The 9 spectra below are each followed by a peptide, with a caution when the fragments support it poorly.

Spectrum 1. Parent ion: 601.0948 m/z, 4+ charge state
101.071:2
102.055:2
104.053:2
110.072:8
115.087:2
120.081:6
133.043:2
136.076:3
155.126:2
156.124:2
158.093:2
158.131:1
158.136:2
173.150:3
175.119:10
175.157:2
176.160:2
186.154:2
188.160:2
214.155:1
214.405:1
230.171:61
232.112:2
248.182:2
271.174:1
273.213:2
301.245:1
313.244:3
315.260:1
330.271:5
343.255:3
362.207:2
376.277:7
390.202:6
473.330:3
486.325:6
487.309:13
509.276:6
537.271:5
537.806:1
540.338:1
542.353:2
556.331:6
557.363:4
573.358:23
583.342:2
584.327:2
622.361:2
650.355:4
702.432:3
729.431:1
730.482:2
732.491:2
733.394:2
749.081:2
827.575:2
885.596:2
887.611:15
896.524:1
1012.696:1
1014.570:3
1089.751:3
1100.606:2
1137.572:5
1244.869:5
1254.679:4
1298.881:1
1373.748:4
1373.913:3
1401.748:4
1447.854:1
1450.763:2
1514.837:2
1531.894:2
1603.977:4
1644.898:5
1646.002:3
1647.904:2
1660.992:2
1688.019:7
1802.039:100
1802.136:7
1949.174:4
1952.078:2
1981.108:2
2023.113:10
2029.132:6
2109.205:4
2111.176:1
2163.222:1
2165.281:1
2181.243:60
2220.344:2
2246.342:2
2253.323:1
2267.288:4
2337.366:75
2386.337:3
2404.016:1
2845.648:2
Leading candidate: [TMT6plex]-C[Carbamidomethyl]FLM[Oxidation]AC[Carbamidomethyl]EK[TMT6plex]PGK[TMT6plex]K[TMT6plex] (confidence 0.90)
Chemical formula: C95[13C]16H185N21[15N]4O26S3; Explained intensity: 22%; Protein match: Cytochrome c oxidase assembly factor 7 (COA7, Q96BR5); Order not shown by the fragments: M4-C6, P9-K11
Fragment assignments:
intact tag 230.171
y4+ 887.611
y1+ 376.277
y9-CH4SO+ 1688.019
a2+ 509.276
imm(F) 120.081
b1+ 390.202
y5+ 1244.869
b2+ 537.271
b3+ 650.355
y6+ 1373.913
b8-CH4SO+ 1450.763
a1+ 362.207
imm(C(cam)) 133.043
imm(E) 102.055
imm(M) 104.053
b4-CH4SO+ 733.394

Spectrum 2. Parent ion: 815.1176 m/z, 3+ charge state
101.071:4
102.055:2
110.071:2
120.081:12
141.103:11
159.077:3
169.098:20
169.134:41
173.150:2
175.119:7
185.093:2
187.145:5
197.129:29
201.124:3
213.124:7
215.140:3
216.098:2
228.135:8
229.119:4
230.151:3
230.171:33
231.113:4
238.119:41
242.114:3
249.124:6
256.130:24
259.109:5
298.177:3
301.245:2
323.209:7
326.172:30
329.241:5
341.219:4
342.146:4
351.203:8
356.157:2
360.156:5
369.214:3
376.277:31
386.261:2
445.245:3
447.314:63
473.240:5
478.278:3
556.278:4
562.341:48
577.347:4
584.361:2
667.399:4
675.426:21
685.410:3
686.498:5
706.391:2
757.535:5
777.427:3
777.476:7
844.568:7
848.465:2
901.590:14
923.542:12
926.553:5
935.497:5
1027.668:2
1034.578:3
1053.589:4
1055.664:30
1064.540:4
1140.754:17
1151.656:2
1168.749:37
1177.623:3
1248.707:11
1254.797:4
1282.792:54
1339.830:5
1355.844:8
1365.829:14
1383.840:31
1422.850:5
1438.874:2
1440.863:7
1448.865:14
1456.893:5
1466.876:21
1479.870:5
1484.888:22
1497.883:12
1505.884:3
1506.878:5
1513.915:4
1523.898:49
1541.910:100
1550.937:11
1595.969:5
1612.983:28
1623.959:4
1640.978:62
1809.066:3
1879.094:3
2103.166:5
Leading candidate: [Acetyl]-AVQPK[TMT6plex]ETLQLESAAEVGFVR (confidence 0.90)
Chemical formula: C106[13C]4H180N27[15N]O34; Explained intensity: 9%; Protein match: DNA mismatch repair protein Msh2 (MSH2, P43246); Order not shown by the fragments: A1-V2, P4-Q9, G17-V19
Fragment assignments:
intact tag 230.171
imm(F) 120.081
b9-H2O+ 1248.707
b2+ 213.124
y1+ 175.119
y9+ 935.497
y17+ 2103.166
imm(Q) 101.071
y5+ 577.347
y10+ 1064.540
y7+ 777.427
y4+ 478.278
y11+ 1177.623
y8+ 848.465
y6+ 706.391
imm(E) 102.055

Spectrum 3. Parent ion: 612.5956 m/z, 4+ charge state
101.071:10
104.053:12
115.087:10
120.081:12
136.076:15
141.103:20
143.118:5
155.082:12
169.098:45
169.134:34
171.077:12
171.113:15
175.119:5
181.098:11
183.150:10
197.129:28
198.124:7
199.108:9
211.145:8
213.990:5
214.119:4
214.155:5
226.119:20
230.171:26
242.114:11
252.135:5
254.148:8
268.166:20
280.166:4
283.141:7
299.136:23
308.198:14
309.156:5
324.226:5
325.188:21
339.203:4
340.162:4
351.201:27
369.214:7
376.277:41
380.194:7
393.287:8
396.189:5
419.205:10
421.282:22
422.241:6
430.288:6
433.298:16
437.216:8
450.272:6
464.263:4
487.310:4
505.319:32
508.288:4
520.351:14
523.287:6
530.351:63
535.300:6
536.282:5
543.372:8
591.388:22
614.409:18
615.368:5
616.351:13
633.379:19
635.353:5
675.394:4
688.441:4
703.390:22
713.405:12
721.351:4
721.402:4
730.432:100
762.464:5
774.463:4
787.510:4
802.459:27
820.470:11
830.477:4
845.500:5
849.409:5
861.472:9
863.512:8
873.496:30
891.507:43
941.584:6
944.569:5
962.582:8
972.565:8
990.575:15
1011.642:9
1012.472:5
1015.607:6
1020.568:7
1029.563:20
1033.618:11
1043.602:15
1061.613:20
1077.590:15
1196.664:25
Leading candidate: [Acetyl]-AGAGPAPGLPGAGGPVVPGPGAGIPGK[TMT6plex] (confidence 0.90)
Chemical formula: C108[13C]4H180N29[15N]O31; Explained intensity: 15%; Protein match: RNA-binding protein 42 (RBM42, Q9BTD8); Order not shown by the fragments: A1-G2, A6-I24
Fragment assignments:
y3+ 530.351
y1+ 376.277
intact tag 230.171
b4+ 299.136
y2+ 433.298
b2+ 171.077
b3+ 242.114
b5+ 396.189
a3+ 214.119

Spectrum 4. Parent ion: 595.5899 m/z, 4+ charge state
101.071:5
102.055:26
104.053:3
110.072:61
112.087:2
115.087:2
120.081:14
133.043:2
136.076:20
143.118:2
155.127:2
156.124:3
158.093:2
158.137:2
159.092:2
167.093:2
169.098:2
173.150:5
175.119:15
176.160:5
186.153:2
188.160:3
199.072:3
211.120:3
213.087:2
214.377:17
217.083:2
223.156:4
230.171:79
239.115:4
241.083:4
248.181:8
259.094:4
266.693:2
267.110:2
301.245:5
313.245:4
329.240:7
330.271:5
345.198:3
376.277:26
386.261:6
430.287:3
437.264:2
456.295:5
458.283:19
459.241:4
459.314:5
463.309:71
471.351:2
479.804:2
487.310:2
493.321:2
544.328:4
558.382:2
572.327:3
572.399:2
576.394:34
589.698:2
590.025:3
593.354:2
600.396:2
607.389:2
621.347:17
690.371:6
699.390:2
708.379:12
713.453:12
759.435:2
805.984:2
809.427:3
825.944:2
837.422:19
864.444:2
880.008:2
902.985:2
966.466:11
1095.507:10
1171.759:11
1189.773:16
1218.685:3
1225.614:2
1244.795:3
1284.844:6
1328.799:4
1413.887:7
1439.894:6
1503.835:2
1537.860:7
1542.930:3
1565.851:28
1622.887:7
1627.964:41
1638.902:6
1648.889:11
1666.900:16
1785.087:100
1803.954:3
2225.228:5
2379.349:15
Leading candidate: [TMT6plex]-VEYSEEELK[TMT6plex]THISK[TMT6plex] (confidence 0.99)
Chemical formula: C98[13C]12H178N21[15N]3O33; Explained intensity: 62%; Protein match: X-ray repair cross-complementing protein 6 (XRCC6, P12956); Order not shown by the fragments: none
Fragment assignments:
intact tag 230.171
y2+ 463.309
imm(H) 110.072
y3+ 576.394
b9+ 1565.851
imm(E) 102.055
y1+ 376.277
imm(Y) 136.076
b2+ 458.283
b5+ 837.422
b3+ 621.347
b10+ 1666.900
p+ 2379.349
b4+ 708.379
y4+ 713.453
y6+ 1171.759
b10-H2O+ 1648.889
b6+ 966.466
b7+ 1095.507
y8+ 1413.887
b1+ 329.240
a9+ 1537.860
a10+ 1638.902
b4-H2O+ 690.371
y7+ 1284.844
a1+ 301.245
int(K[TMT6plex]T) 459.314
y2-H2O++ 223.156
int(EE-H2O) 241.083
int(TH) 239.115
int(EE) 259.094
int(SE-H2O) 199.072
y9+ 1542.930
int(TH-CO) 211.120
b11+ 1803.954
a2+ 430.287
a5+ 809.427
int(SE) 217.083
a3+ 593.354
int(ELK[TMT6plex]) 600.396
y11++ 880.008
y3-H2O+ 558.382
int(LK[TMT6plex]T) 572.399
int(LK[TMT6plex]) 471.351

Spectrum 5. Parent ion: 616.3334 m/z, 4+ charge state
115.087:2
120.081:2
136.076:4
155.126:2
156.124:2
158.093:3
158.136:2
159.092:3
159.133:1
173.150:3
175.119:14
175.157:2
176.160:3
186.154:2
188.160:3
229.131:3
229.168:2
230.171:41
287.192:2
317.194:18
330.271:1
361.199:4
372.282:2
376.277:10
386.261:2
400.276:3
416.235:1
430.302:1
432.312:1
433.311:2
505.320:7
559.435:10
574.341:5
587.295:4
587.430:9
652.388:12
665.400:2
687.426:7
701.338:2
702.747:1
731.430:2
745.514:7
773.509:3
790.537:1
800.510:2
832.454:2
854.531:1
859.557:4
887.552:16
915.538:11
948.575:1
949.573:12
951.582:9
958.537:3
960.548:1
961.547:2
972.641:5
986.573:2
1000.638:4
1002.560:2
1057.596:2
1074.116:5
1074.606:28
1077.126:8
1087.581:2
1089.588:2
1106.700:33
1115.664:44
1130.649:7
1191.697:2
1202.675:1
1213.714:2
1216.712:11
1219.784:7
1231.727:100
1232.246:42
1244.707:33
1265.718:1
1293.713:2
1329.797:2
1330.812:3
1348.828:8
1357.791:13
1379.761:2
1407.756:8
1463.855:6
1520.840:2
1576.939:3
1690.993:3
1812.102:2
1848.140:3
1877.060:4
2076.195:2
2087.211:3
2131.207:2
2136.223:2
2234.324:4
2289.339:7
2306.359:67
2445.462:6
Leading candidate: [TMT6plex]-EGLEDK[TMT6plex]YNLQLNPEWR (confidence 0.90)
Chemical formula: C105[13C]8H174N26[15N]2O33; Explained intensity: 13%; Protein match: PIH1 domain-containing protein 1 (PIH1D1, Q9NWS0); Order not shown by the fragments: E1-G2, L3-K6, Q10-L11, P13-E14
Fragment assignments:
intact tag 230.171
y1+ 175.119
b8+ 1407.756
b6+ 1130.649
y4+ 587.295
y2+ 361.199
imm(Y) 136.076
y1-NH3+ 158.093
imm(W) 159.092
b7+ 1293.713
a8+ 1379.761
b9+ 1520.840
y5+ 701.338
a7+ 1265.718
b2+ 416.235

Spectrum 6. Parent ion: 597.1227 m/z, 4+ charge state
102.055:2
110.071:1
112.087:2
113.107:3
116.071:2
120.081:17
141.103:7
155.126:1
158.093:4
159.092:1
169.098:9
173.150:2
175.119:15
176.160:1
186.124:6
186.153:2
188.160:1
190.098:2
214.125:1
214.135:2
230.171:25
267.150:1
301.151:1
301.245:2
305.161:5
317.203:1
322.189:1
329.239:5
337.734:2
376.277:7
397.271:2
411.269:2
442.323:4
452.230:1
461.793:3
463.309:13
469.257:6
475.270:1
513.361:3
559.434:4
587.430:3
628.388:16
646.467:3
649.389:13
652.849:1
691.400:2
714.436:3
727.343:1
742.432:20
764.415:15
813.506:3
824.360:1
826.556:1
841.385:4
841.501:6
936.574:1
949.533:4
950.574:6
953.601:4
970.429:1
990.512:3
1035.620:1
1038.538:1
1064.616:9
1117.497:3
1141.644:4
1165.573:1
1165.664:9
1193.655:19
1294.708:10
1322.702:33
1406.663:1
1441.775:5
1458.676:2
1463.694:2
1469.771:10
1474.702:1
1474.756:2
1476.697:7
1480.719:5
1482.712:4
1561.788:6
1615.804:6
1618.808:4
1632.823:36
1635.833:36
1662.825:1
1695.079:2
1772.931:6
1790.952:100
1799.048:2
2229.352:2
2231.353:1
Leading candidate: [TMT6plex]-K[TMT6plex]PAAVLK[TMT6plex]PSDWEK[TMT6plex] (confidence 0.90)
Chemical formula: C100[13C]16H189N21[15N]4O27; Explained intensity: 8%; Protein match: 5'-3' exoribonuclease 2 (XRN2, Q9H0D6); Order not shown by the fragments: P2-A4, V5-K7, P8-D10, W11-E12
Fragment assignments:
intact tag 230.171
y1+ 376.277
a1+ 559.434
y6+ 990.512
b1+ 587.430
y3+ 691.400
y12+ 1799.048
imm(E) 102.055
b10+ 1695.079
b4+ 826.556
imm(W) 159.092

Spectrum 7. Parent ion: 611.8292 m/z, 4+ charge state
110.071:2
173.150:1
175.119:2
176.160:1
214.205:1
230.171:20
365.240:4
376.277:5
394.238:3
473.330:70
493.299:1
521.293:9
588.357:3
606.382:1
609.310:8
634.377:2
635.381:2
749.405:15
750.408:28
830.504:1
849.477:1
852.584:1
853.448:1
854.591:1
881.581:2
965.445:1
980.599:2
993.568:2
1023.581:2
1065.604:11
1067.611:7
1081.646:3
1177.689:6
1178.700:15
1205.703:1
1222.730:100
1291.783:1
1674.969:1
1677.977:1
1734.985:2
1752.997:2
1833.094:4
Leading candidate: [TMT6plex]-TYDPSGDSTLPTC[Carbamidomethyl]SK[TMT6plex]K[TMT6plex] (confidence 0.90)
Chemical formula: C97[13C]12H177N22[15N]3O35S; Explained intensity: 16%; Protein match: Nucleolar protein 58 (NOP58, Q9Y2X3); Order not shown by the fragments: T1-D3, P4-D7, S8-T9, C13-K15
Fragment assignments:
intact tag 230.171
y6+ 1178.700
b3+ 609.310
y1+ 376.277
y5+ 1081.646
y4+ 980.599
b7+ 965.445
y7+ 1291.783

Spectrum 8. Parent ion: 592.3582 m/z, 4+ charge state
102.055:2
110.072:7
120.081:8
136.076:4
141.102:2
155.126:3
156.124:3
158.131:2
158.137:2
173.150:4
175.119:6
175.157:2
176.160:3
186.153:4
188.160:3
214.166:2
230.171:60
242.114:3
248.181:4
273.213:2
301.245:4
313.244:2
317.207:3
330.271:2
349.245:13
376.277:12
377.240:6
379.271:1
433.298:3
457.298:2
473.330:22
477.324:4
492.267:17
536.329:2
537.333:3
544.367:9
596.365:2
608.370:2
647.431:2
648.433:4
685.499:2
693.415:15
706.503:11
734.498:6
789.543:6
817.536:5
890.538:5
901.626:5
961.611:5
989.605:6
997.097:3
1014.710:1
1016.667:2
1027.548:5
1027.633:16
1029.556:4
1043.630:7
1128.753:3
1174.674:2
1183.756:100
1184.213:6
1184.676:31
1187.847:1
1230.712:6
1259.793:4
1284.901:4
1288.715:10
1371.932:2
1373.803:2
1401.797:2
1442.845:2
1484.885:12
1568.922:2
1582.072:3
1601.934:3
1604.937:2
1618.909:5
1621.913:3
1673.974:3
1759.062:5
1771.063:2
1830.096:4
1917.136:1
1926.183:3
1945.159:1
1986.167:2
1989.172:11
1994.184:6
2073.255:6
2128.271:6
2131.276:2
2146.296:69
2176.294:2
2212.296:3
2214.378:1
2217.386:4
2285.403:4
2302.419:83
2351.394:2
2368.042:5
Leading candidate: [TMT6plex]-FK[TMT6plex]M[Oxidation]PEMNIK[TMT6plex]APK[TMT6plex] (confidence 0.80); [TMT6plex]-FK[TMT6plex]MPEM[Oxidation]NIK[TMT6plex]APK[TMT6plex] (confidence 0.05)
Protein match: Neuroblast differentiation-associated protein AHNAK (AHNAK, Q09666)
Fragment assignments under the best match:
intact tag 230.171
y2+ 473.330
a1+ 349.245
y1+ 376.277
a2+ 706.503
b7-CH4SO+ 1288.715
y3+ 544.367
imm(F) 120.081
b5-CH4SO+ 1043.630
b1+ 377.240
b2+ 734.498
b9-CH4SO+ 1759.062
b3-CH4SO+ 817.536
y4+ 901.626
y7+ 1259.793
b10-CH4SO+ 1830.096
y11-CH4SO+ 1926.183
y6+ 1128.753
b8-CH4SO+ 1401.797
b6-CH4SO+ 1174.674
imm(E) 102.055
y10-CH4SO+ 1568.922
y5+ 1014.710

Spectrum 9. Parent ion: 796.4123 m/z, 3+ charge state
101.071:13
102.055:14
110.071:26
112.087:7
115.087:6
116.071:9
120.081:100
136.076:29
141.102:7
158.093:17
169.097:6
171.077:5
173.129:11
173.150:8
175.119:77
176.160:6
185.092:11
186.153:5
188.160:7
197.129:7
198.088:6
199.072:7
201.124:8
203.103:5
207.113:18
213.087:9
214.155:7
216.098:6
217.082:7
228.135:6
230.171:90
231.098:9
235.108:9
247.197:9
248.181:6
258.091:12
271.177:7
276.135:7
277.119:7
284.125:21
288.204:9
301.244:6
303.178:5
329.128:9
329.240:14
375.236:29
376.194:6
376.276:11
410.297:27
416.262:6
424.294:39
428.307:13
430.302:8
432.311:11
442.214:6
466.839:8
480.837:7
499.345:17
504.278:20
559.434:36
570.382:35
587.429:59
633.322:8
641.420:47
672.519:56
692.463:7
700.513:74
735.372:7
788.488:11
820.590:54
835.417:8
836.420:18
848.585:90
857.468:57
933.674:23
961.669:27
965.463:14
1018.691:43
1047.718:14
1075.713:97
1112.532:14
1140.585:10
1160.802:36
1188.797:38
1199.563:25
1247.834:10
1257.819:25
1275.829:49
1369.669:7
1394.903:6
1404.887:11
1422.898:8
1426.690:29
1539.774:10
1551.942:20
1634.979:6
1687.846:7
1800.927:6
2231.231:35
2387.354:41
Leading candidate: [TMT6plex]-VVAAAFQSEDPADPC[Carbamidomethyl]ALLQR (confidence 0.99)
Chemical formula: C101[13C]4H168N27[15N]O33S; Explained intensity: 29%; Protein match: ATP-dependent RNA helicase DDX51 (DDX51, Q8N8A6); Order not shown by the fragments: Q7-D10, P11-D13, P14-L17
Fragment assignments:
imm(F) 120.081
intact tag 230.171
y1+ 175.119
y7+ 857.468
b5+ 641.420
b4+ 570.382
b2-H2O+ 410.297
int(DPA) 284.125
b3+ 499.345
y1-NH3+ 158.093
imm(E) 102.055
b1+ 329.240
imm(Q) 101.071
b2+ 428.307
b6+ 788.488
y10+ 1140.585
int(PC[Carbamidomethyl]A) 329.128
imm(R-NH3) 112.087
y3+ 416.262
int(PC[Carbamidomethyl]AL) 442.214
a1+ 301.244
y2+ 303.178

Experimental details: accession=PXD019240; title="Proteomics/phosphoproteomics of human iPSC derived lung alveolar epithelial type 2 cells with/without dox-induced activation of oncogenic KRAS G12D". The origin of the sample is Homo sapiens. Cleaved with trypsin. Analysis was carried out on Q Exactive HF-X. Where isotope peaks gave a fragment's charge, it was converted to its singly charged m/z.